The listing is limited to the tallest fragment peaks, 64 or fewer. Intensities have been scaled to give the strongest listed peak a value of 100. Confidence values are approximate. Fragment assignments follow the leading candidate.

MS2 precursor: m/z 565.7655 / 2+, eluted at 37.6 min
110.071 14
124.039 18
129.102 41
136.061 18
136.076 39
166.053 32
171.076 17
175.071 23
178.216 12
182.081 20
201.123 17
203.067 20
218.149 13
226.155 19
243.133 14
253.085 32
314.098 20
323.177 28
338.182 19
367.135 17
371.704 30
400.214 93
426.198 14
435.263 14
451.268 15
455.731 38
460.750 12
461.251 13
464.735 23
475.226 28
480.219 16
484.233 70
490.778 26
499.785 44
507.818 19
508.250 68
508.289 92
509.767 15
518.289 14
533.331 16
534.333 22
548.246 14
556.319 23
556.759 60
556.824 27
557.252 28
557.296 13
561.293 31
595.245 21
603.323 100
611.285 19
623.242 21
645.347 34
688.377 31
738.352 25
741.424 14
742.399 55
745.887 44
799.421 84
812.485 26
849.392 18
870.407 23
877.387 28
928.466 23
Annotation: 182.081 [y1 +Y], 338.182 [y2 +R], 451.268 [y3 +L], 508.289 [y4 +G], 645.347 [y5 +H], 323.177 [y5++], 742.399 [y6 +P], 371.704 [y6++], 799.421 [y7 +G], 400.214 [y7++], 928.466 [y8 +E], 464.735 [y8++], 508.250 [y9++ +S], 203.067 [b2 +DS], 623.242 [b6], 475.226 [b9++ +GLR], 455.731 [y8-H2O++], 314.098 [b3-H2O], 175.071 [a2], 595.245 [a6], 556.759 [prec-H2O++], 557.252 [prec-NH3++], 110.071 [immonium H], 136.076 [immonium Y]
First choice: DSEGPHGLRY
P(correct): 0.99
Formula: C48H71N15O17 | Calculated monoisotopic mass: 1129.5152 Da | Precursor error: +1.1 ppm | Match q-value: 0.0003 | Measured neutral mass: 1129.516 Da | Residues the ladder does not order: none

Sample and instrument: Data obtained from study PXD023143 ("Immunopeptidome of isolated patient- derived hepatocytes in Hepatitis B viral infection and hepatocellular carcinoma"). Source organism: Homo sapiens. Digestion: none; peptides measured without protease treatment. The peptide ions were fragmented by HCD; the mass spectrometer was Orbitrap Fusion Lumos.